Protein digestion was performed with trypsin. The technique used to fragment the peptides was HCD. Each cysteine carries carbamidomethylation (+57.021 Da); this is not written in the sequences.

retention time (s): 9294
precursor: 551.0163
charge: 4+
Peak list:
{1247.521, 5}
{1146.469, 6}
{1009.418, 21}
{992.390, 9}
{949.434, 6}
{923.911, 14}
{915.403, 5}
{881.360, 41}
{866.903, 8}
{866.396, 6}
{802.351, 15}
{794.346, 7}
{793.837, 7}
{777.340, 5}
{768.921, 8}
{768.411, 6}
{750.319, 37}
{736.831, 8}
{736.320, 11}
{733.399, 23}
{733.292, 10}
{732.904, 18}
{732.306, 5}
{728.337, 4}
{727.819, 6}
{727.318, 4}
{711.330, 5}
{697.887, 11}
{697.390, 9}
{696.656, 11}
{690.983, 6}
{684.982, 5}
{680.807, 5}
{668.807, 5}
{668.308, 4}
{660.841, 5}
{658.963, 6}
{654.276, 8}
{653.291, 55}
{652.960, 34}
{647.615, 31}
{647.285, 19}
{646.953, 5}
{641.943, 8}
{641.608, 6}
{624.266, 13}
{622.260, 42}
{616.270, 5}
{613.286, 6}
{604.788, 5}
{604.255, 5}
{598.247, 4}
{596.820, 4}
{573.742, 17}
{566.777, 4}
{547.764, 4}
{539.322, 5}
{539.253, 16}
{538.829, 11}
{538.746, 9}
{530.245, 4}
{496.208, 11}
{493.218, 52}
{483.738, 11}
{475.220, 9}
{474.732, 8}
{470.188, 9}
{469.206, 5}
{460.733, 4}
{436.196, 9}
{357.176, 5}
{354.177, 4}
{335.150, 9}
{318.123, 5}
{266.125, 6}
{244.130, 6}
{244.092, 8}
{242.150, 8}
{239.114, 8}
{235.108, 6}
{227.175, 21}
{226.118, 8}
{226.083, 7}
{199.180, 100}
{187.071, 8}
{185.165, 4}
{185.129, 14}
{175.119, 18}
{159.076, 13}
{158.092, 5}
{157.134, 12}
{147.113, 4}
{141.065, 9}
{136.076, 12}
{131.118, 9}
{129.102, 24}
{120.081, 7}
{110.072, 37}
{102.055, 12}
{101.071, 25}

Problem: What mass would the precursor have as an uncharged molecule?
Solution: The m/z less the proton mass (1.00728), all multiplied by 4, is 2200.036 Da.

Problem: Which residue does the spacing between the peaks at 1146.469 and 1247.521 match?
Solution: Subtraction gives 101.052, which matches the residue mass of threonine (T) (101.048).

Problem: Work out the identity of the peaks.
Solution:
ion	m/z
y1 +R	175.119
y2 +C	335.150
y3 +T	436.196
y4 +G	493.218
y5 +E	622.260
y6 +Q	750.319
y7 +M	881.360
y8 +Q	1009.418
y9 +H	1146.469
y9(2+)	573.742
y10 +T	1247.521
y10(2+)	624.266
y11(2+) +L	680.807
y13(2+) +DQ	802.351
y14(2+) +K	866.396
y15(2+) +D	923.911
y15(3+)	616.270
y16(3+) +Q	658.963
y17(3+) +L	696.656
b2 +LL	227.175
b10(2+)	596.820
y1-NH3	158.092
y2-NH3	318.123
y5-H2O	604.255
y6-H2O	732.306
y6-NH3	733.292
y8-NH3	992.390
y8-H2O(2+)	496.208
y12-NH3(2+)	736.320
y13-NH3(2+)	793.837
y15-NH3(2+)	915.403
a2	199.180
GT-H2O internal	141.065
GT internal	159.076
EG internal	187.071
TH internal	239.114
LQ internal	242.150
QD internal	244.092
DK internal	244.130
HQ internal	266.125
LQD internal	357.176
immonium Q	101.071
immonium E	102.055
immonium H	110.072
y13-NH3(2+) iso1	794.346
y14(2+) iso1	866.903

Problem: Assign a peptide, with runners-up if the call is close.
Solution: LLQDKDQLTHQMQEGTCR
Est. probability: 99%
Also possible: n/a

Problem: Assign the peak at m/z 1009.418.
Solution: Ion y8 is the peak at m/z 1009.418: the last 8 residues (QMQEGTCR), charge 1+.

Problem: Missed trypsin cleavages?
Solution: 1: after K5.

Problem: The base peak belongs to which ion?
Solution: Ion a2 is the peak at m/z 199.180: the first 2 residues (LL), charge 1+, minus CO.